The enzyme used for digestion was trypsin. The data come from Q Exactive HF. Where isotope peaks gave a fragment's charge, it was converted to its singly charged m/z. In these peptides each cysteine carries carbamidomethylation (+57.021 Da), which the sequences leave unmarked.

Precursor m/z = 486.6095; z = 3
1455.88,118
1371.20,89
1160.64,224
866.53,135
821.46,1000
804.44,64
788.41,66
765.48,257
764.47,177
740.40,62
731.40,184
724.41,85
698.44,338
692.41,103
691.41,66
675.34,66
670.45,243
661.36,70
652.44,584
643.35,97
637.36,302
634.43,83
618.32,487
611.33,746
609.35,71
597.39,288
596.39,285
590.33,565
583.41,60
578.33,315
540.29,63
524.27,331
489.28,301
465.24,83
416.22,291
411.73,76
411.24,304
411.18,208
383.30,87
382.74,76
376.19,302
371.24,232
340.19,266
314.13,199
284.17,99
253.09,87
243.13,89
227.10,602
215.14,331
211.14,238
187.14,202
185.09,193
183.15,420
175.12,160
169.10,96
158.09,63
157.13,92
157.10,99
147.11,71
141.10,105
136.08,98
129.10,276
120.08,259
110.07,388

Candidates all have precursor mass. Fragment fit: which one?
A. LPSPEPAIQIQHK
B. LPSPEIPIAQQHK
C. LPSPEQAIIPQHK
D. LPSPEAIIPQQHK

LPSPEIPIAQQHK (B).

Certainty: 99%
Peak annotations: 821.46 [y7]; 611.33 [y5]; 183.15 [a2]; 110.07 [Imm-H]; 524.27 [b5]; 411.24 [y7 2+]; 637.36 [b6]; 129.10 [y1-H2O]; 340.19 [int PEI]; 211.14 [b2]; 1160.64 [y10]; 314.13 [int SPE]; 284.17 [y2]; 724.41 [y6]; 147.11 [y1]; 804.44 [y7-NH3]; 540.29 [y4]